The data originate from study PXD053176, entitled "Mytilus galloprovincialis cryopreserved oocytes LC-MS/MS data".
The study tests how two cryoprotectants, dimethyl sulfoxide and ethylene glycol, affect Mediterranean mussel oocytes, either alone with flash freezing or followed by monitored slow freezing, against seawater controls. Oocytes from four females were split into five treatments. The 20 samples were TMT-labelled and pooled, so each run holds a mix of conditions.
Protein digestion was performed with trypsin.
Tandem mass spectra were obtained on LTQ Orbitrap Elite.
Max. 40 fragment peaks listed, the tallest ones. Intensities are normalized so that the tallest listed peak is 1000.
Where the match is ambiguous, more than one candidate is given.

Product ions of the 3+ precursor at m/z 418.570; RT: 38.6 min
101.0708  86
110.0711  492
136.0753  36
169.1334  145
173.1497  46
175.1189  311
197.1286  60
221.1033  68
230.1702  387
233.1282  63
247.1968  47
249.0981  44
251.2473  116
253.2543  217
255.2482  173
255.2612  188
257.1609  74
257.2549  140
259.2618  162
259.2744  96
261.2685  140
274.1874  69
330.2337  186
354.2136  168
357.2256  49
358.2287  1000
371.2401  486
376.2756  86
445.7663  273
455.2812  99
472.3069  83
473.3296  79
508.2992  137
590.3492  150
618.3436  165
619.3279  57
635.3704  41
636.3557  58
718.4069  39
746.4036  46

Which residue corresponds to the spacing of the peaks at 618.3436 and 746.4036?
Observed 128.0600, residue mass 128.0586, matched to glutamine (Q).

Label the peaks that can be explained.
- y1, 175.1189
- y2, 274.1874
- y3, 371.2401
- y4, 508.2992
- y5, 636.3557
- b1, 358.2287
- b2, 455.2812
- b3, 618.3436
- b4, 746.4036
- y2-NH3, 257.1609
- y3-NH3, 354.2136
- y5-NH3, 619.3279
- a1, 330.2337
- a3, 590.3492
- a4, 718.4069
- int PV-CO, 169.1334
- int PV, 197.1286
- Imm-Q, 101.0708
- Imm-H, 110.0711
- Imm-Y, 136.0753
- whole tag, 230.1702

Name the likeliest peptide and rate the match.
* [+229.1629]-QPYQHPVR, probability 99%

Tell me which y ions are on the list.
y1, y2, y3, y4 and y5.

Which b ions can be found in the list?
b1, b2, b3 and b4.

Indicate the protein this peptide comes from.
Transmembrane 9 superfamily member (MGAL_10B019171, A0A8B6BSY8), residues 453 to 460.